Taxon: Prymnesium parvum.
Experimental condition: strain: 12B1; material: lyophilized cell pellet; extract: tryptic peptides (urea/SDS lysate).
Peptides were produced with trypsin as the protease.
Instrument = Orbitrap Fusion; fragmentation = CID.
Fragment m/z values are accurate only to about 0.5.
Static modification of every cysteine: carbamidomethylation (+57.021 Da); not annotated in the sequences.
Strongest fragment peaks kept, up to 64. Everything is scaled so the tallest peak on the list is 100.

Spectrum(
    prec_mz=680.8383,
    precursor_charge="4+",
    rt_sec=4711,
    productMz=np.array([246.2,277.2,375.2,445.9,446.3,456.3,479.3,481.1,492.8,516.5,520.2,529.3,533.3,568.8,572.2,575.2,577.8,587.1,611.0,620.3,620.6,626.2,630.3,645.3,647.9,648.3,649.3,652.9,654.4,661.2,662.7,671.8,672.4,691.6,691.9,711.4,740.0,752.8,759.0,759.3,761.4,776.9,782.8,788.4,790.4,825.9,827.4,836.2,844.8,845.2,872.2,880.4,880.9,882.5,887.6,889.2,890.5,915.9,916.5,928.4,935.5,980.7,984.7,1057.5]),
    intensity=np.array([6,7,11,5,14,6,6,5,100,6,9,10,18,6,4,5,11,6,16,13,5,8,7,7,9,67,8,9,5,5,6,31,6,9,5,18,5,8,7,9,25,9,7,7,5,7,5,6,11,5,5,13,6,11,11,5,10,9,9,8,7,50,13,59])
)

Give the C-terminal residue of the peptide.
It is arginine (R).

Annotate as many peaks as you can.
mz,ion
246.2,y2
375.2,y3
446.3,y4
533.3,y5
648.3,y6
761.4,y7
890.5,y8
277.2,b5²⁺
844.8,b16²⁺
880.4,b17²⁺
916.5,b18²⁺
611.0,b18³⁺
980.7,b19²⁺
630.3,y6-H2O
759.3,b22³⁺ or b14²⁺
649.3,y6+i

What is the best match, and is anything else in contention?
1) SRPVILIDTPGHDDTAAAEIDSAEAR	firm

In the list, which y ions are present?
y2, y3, y4, y5, y6, y7 and y8.

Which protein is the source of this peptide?
G domain-containing protein (AB1Y20_004717, A0AB34IX16), residues 154 to 179.

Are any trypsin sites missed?
No.